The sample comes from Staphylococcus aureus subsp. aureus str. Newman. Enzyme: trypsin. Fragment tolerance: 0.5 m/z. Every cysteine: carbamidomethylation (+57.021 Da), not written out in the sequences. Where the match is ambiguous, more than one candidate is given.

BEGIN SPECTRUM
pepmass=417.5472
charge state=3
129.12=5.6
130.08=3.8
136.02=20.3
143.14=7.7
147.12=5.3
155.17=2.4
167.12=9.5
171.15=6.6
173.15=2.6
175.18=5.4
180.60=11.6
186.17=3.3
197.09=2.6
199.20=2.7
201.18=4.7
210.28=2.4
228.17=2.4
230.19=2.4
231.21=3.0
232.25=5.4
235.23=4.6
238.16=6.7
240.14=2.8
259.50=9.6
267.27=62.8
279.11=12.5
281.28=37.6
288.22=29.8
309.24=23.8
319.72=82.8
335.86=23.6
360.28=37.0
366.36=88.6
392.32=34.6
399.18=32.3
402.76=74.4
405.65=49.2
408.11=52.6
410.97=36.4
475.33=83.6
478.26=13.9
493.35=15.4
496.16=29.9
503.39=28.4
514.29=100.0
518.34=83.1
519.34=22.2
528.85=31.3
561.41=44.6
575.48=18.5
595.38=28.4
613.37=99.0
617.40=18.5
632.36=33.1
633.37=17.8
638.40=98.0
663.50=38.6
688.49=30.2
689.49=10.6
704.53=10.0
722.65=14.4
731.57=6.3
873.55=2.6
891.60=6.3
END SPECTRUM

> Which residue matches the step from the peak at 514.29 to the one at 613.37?
The gap amounts to 99.08; the matching residue is valine (V) at residue mass 99.07.

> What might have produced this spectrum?
GHTFAVYDGRK, probability 99%

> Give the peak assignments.
147.12 y1 | 360.28 y3 | 180.60 y3^2 | 475.33 y4 | 238.16 y4^2 | 638.40 y5 | 319.72 y5^2 | 478.26 y8^2 | 528.85 y9^2 | 514.29 b5 | 613.37 b6 | 129.12 y1-H2O | 595.38 b6-H2O | 167.12 a2 | 136.02 Imm-Y

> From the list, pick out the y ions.
y1, y3, y4, y5, y8 and y9.

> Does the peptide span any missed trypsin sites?
1 found, after R10.

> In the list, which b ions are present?
b5 and b6.

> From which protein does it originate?
Small ribosomal subunit protein uS19 (rpsS, A6QJ88), residues 46 to 56.